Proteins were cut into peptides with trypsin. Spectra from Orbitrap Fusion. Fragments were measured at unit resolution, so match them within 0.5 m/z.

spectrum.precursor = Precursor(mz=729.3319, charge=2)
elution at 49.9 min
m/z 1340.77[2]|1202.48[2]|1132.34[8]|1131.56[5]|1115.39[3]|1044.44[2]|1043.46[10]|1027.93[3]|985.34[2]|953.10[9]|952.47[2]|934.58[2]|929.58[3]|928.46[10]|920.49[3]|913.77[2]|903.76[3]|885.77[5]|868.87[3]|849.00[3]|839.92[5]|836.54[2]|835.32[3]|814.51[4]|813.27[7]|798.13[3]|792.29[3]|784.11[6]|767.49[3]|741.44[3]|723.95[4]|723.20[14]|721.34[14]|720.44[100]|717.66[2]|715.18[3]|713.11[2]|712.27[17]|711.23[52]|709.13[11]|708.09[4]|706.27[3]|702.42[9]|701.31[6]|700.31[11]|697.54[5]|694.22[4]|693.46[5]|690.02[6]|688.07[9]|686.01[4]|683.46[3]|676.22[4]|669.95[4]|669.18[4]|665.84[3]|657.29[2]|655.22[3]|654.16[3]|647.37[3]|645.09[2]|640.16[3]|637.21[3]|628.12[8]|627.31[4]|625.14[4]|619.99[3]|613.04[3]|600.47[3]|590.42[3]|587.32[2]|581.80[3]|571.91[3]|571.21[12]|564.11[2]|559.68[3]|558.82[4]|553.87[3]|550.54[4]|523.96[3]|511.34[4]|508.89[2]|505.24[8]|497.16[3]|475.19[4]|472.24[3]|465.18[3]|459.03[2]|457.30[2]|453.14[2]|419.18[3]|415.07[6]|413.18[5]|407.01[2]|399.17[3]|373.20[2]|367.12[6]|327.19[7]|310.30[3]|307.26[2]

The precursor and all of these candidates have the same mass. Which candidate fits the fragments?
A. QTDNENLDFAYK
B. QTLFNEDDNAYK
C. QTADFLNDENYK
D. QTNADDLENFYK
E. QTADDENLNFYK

D
Totals of matched b and y ions: 3 for A, 2 for B, 2 for C, 11 for D and 4 for E.

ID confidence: confident, 99%
Peak annotations:
y3 457.30
y4 571.21
y5 700.31
y7 928.46
y8 1043.46
b4 415.07
b6 645.09
b3-NH3 327.19
b6-NH3 628.12
precursor-H2O++ 720.44
y5 M+1 701.31
y7 M+1 929.58
y8 M+1 1044.44